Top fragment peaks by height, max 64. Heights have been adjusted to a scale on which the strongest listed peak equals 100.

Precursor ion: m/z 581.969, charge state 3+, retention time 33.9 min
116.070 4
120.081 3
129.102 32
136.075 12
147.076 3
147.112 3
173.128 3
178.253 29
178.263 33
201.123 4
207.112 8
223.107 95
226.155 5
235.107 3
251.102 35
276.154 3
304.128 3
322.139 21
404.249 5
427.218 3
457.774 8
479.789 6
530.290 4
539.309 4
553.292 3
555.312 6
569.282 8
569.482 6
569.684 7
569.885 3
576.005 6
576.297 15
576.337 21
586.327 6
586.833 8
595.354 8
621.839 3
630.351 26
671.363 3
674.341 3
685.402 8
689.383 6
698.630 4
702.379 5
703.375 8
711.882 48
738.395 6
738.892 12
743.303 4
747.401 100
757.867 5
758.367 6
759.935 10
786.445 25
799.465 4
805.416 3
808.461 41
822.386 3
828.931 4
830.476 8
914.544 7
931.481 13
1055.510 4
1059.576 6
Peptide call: SYAYSLKNQIGDKEK [0.99]
PTMs: none
Molecular formula: C77H122N20O26
Monoisotopic mass: 1742.8839 Da
From protein: Endoplasmic reticulum chaperone BiP (HSPA5, P11021)
Taxon: Homo sapiens
Stretches of unproven order: N8-Q9, G11-D12
Peak identities: {"129.102": "y1-H2O", "136.075": "imm Y", "147.112": "y1", "173.128": "internal-SL-CO", "201.123": "internal-SL", "207.112": "internal-YA-CO", "223.107": "a2", "235.107": "internal-YA", "251.102": "b2", "276.154": "y2", "304.128": "b3-H2O", "322.139": "b3", "404.249": "y3", "530.290": "y9++", "576.297": "y5", "586.833": "y10++", "621.839": "y11-NH3++", "630.351": "y11++", "671.363": "y6-H2O", "689.383": "y6", "703.375": "y12-NH3++", "711.882": "y12++", "738.395": "y13-H2O++", "738.892": "y13-NH3++", "747.401": "y13++", "828.931": "y14++", "931.481": "y8", "1055.510": "b9", "1059.576": "y9"}
Probably co-isolated: KPTLDFKKTVSRPVQ, 3+, precursor 582.01. Ions: y1 147.076, b2 226.155, b5 555.312, y5 586.327, y6 685.402, b6 702.379, y7 786.445, b7 830.476, y8 914.544

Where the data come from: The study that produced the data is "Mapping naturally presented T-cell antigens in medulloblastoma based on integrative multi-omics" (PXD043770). Taxonomy: Homo sapiens. Digestion: none; peptides measured without protease treatment. Spectra were recorded on Orbitrap Fusion Lumos using HCD fragmentation.